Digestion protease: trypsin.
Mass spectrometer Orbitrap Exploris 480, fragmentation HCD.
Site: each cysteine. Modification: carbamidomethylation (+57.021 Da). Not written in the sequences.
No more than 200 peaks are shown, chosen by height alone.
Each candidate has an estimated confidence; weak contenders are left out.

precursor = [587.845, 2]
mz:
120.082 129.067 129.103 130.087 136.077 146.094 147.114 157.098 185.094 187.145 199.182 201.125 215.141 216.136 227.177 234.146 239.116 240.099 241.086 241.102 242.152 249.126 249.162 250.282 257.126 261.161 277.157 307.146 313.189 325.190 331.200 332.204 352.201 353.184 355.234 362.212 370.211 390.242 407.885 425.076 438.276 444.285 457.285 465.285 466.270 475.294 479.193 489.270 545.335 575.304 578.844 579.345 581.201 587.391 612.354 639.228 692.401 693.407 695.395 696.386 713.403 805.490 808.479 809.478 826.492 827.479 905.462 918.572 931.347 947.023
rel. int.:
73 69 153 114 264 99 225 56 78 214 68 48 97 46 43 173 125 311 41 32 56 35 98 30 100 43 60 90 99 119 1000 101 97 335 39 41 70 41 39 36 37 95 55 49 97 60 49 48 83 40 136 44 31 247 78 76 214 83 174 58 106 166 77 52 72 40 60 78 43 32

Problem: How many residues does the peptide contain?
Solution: The peptide has 10 residues.

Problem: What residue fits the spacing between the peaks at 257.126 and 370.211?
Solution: Subtraction gives 113.085, which matches the residue mass of leucine or isoleucine (L/I) (113.084).

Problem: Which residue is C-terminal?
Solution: Residue: lysine (K).

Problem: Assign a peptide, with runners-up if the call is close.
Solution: QQLLFTIPSK
Probability: 99%
Close rivals: n/a

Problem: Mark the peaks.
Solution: {"331.200": "y3", "353.184": "b3-NH3", "240.099": "b2-NH3", "147.114": "y1", "692.401": "y6", "187.145": "internal TI-CO", "234.146": "y2", "805.490": "y7", "129.103": "y1-H2O", "578.844": "parent-H2O(2+)", "239.116": "b2-H2O", "130.087": "y1-NH3", "713.403": "b6-H2O", "332.204": "y3 13C", "257.126": "b2", "313.189": "y3-H2O", "352.201": "b3-H2O", "215.141": "internal TI", "466.270": "b4-NH3", "444.285": "y4", "545.335": "y5", "693.407": "y6 13C", "612.354": "b5-H2O", "185.094": "internal PS", "918.572": "y8", "120.082": "immonium F", "826.492": "b7-H2O", "370.211": "b3", "199.182": "internal LL-CO", "475.294": "internal LLFT", "157.098": "internal PS-CO", "242.152": "internal QL", "465.285": "b4-H2O", "216.136": "y2-H2O", "579.345": "parent-H2O(2+) 13C", "227.177": "internal LL", "261.161": "internal LF", "362.212": "internal LFT", "827.479": "b7-NH3", "355.234": "internal QLL", "249.126": "internal FT", "241.102": "b2-NH3 13C"}

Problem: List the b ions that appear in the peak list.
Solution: b2 and b3.

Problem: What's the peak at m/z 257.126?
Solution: The signal at m/z 257.126 is annotated b2: the first 2 residues (QQ), charge 1+.

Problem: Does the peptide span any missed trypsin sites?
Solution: No, none.